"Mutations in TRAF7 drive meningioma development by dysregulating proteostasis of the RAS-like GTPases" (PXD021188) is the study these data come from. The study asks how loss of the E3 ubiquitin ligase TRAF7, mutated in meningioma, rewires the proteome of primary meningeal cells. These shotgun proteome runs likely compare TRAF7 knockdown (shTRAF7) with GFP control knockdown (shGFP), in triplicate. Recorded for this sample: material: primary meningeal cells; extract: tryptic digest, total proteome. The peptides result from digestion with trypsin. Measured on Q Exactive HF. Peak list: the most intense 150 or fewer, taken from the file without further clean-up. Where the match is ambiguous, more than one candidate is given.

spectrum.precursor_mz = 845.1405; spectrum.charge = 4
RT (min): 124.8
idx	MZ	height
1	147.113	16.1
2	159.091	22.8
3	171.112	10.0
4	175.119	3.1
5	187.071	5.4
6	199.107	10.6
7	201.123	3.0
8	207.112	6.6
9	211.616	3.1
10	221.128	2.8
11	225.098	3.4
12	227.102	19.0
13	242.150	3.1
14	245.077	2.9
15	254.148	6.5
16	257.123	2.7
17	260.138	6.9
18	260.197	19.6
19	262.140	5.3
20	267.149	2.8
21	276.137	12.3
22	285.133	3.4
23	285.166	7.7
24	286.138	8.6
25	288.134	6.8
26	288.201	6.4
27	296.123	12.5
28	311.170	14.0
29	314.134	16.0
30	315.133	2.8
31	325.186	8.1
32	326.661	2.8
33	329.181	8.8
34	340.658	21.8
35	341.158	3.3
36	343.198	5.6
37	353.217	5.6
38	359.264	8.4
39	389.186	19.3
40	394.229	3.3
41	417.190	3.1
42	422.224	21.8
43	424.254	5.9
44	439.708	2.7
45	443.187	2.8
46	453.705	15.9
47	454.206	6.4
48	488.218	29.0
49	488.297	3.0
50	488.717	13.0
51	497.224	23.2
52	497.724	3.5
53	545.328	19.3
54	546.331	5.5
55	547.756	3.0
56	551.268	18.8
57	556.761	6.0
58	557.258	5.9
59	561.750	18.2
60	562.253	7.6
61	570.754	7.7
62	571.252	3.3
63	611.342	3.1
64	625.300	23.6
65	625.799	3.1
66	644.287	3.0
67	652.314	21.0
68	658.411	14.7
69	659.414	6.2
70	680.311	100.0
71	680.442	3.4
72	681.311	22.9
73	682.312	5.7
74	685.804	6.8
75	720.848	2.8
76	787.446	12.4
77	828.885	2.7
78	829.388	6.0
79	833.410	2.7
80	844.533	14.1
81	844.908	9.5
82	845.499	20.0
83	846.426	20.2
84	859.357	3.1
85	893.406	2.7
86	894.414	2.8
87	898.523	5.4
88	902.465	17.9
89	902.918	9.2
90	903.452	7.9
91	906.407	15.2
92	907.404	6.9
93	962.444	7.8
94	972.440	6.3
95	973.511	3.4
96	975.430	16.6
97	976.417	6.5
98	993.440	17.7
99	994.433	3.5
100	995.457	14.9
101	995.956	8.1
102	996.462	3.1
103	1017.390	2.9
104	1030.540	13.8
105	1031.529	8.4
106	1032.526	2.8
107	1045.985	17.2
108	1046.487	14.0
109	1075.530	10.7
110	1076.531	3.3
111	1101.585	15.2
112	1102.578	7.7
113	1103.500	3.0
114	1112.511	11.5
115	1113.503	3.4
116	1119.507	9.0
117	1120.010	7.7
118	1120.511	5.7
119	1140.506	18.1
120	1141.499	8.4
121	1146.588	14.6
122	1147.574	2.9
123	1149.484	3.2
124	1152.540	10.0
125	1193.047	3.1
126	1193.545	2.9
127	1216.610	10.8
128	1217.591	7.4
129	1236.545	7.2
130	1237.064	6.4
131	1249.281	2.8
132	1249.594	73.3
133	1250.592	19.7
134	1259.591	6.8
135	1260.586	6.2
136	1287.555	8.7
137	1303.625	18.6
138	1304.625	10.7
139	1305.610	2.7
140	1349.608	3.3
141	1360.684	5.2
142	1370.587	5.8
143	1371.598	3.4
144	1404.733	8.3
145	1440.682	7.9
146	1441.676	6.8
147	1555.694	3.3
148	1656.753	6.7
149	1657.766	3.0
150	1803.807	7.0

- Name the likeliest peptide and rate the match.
  RQHEEPESFFTWFTDHSDAGADELGEVIK 99%

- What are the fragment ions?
  y1 147.113, immonium W 159.091, internal LG 171.112, internal DA 187.071, internal EP-CO 199.107, b3++ 211.616, internal HS 225.098, internal EP 227.102, internal DE 245.077, internal TW-CO 260.138, y2 260.197, b4++ 276.137, b2 285.166, internal GEV 286.138, internal TW 288.134, internal PES-H2O 296.123, internal PES 314.134, b5++ 340.658, b5++ M+1 341.158, y3 359.264, b6++ 389.186, y7++ 394.229, b3 422.224, b7++ 453.705, b7++ M+1 454.206, b8-H2O++ 488.218, y4 488.297, b8-H2O++ M+1 488.717, b8++ 497.224, b8++ M+1 497.724, y5 545.328, y5 M+1 546.331, b4 551.268, b9-H2O++ 561.750, b9-H2O++ M+1 562.253, b9++ 570.754, b9++ M+1 571.252, b10++ 644.287, y13++ 652.314, y6 658.411, y6 M+1 659.414, b5 680.311, b5 M+1 681.311, b5 M+2 682.312, b11-H2O++ 685.804, y14++ 720.848, y7 787.446, y16++ 828.885, y17-H2O++ 893.406, y8 902.465, b14-H2O++ 902.918, b7 906.407, b7 M+1 907.404, y9 973.511, b8-H2O 975.430, b8-NH3 976.417, b8 993.440, y18++ 995.457, y18++ M+1 995.956, y18++ M+2 996.462, y10 1030.540, y19++ 1045.985, y19++ M+1 1046.487, y11 1101.585, a9 1112.511, y20++ 1119.507, y20++ M+1 1120.010, y20++ M+2 1120.511, b9 1140.506, y21++ 1193.047, y21++ M+1 1193.545, y12 1216.610, y22++ 1236.545, b10 1287.555, y13 1303.625, y13 M+1 1304.625, y24++ 1349.608, b11-H2O 1370.587, b11-H2O M+1 1371.598, y14 1440.682, y14 M+1 1441.676, y15 1555.694, y16 1656.753, y16 M+1 1657.766, y17 1803.807